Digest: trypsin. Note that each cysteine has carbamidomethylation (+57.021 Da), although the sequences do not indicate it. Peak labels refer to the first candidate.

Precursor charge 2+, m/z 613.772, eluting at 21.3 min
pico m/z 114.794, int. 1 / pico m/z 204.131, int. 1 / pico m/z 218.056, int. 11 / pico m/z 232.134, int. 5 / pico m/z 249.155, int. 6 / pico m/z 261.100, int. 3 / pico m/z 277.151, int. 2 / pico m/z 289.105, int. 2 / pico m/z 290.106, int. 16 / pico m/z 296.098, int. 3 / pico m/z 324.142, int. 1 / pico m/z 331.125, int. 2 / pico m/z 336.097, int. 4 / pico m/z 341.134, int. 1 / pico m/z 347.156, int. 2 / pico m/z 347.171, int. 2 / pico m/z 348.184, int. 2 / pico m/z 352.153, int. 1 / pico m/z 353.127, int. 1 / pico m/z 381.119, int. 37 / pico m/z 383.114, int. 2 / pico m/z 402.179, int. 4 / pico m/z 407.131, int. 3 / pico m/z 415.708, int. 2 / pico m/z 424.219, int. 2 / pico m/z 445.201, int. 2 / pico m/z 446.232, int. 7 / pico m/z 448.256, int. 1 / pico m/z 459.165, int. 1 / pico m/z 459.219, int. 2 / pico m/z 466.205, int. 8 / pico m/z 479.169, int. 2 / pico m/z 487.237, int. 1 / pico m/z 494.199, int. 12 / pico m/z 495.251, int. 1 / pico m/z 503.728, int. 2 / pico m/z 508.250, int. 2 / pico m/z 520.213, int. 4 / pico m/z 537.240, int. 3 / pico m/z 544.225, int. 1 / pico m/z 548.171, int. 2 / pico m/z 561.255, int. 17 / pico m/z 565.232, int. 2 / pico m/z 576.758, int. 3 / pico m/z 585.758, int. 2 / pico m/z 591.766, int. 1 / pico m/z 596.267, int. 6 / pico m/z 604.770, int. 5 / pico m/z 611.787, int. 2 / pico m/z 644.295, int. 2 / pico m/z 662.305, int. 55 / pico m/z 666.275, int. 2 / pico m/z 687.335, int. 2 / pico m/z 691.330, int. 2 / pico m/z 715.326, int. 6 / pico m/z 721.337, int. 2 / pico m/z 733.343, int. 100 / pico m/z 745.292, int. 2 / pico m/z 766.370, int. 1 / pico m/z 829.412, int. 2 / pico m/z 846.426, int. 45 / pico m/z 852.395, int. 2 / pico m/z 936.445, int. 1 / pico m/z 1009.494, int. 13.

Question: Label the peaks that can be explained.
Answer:
232.134	y2 +GR
347.171	y3 +D
446.232	y4 +V
561.255	y5 +D
662.305	y6 +T
733.343	y7 +A
846.426	y8 +L
1009.494	y9 +Y
218.056	b2 +GC
381.119	b3 +Y
494.199	b4 +L
565.232	b5 +A
666.275	b6 +T
544.225	y5-17
644.295	y6-18
715.326	y7-18
829.412	y8-17
576.758	y10-17^2
353.127	a3
466.205	a4
604.770	precursor-18^2
249.155	internal YL-28
277.151	internal YL

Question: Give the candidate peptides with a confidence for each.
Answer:
  GCYLATDVDGR (99%)

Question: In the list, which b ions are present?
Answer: b2, b3, b4, b5 and b6.

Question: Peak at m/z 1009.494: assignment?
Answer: The m/z 1009.494 peak is y9, meaning the last 9 residues (YLATDVDGR), charge 1+.